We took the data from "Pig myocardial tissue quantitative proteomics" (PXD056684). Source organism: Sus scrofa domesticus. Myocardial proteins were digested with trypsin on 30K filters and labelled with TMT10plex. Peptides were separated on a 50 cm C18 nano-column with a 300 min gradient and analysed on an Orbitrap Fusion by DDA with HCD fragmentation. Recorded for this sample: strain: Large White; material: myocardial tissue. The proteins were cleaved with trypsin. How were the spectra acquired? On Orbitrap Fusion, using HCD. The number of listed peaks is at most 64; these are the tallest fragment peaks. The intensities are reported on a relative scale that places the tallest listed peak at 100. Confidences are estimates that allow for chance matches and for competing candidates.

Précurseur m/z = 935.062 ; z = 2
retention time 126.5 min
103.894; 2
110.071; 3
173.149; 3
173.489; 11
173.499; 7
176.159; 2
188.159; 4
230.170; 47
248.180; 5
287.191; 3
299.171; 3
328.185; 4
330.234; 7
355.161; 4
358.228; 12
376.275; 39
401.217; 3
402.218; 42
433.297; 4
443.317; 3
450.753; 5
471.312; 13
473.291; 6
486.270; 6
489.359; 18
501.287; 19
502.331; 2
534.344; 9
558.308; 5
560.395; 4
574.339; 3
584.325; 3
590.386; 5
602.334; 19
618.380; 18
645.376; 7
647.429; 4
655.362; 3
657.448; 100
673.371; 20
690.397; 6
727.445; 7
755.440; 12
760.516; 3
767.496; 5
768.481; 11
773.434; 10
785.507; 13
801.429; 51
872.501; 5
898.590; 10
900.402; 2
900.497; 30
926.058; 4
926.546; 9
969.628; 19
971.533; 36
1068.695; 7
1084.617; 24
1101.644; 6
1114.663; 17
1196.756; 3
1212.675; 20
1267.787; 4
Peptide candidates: {"[TMT6plex]-GDVTAQVALQPALK[TMT6plex]": "99%"}
Mods: a TMT 6/10/11-plex tag on the N-terminus and a TMT 6/10/11-plex tag on K14 | Elemental formula: C78[13C]8H147N19[15N]2O24 | Share of listed intensity explained: 75% | Backbone bonds with an ion: 13 of 13 | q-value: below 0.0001 | Measured neutral mass: 1868.109 Da | Residues the ladder does not order: none
Fragment ions: 376.275: y1, 489.359: y2, 560.395: y3, 657.448: y4, 785.507: y5, 898.590: y6, 969.628: y7, 1068.695: y8, 1196.756: y9, 1267.787: y10, 287.191: b1, 402.218: b2, 501.287: b3, 602.334: b4, 673.371: b5, 801.429: b6, 900.497: b7, 971.533: b8, 1084.617: b9, 1212.675: b10, 768.481: y5-NH3, 584.325: b4-H2O, 655.362: b5-H2O, 473.291: a3, 574.339: a4, 645.376: a5, 773.434: a6, 872.501: a7, 926.058: prec-H2O^2, 926.546: prec-NH3^2, 299.171: internal-AQV, 230.170: cleaved tag